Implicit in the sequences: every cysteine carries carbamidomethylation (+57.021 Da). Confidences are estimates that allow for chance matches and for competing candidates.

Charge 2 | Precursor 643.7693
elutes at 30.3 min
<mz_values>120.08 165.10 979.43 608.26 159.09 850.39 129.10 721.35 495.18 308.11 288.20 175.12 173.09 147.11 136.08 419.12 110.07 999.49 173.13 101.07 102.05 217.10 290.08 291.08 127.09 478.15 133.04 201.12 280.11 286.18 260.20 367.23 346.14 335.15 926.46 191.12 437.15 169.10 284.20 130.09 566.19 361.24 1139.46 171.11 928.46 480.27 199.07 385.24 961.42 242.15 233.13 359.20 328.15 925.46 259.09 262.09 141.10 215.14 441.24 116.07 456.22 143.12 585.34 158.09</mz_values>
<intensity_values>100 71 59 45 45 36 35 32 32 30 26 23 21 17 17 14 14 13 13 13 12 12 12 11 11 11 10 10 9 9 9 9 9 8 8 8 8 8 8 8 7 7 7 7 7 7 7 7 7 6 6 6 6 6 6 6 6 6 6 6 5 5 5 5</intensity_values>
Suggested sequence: FCEEIICCR
Match probability: 99%
Formula: C52H83N15O17S3; Monoisotopic mass: 1285.5254 Da; Precursor error: -1.0 ppm; Taxon: Homo sapiens; Order not shown by the fragments: none
Interpreted peaks:
175.12,y1
335.15,y2
495.18,y3
608.26,y4
721.35,y5
850.39,y6
979.43,y7
1139.46,y8
308.11,b2
437.15,b3
566.19,b4
158.09,y1-NH3
478.15,y3-NH3
961.42,y7-H2O
280.11,a2
259.09,internal-EE
262.09,internal-CE-CO
290.08,internal-CE
419.12,internal-CEE
102.05,Imm-E
120.08,Imm-F
133.04,Imm-C(cam)

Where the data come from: Origin (species): Homo sapiens. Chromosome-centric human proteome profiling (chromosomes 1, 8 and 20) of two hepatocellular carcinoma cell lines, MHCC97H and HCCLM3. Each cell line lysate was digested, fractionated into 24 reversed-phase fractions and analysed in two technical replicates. Sample details: run type: fraction series; strain: MHCC97H; material: cells; health: hepatocellular carcinoma; method: Q Exactive, data-dependent LC-MS/MS. The fragmentation method was HCD.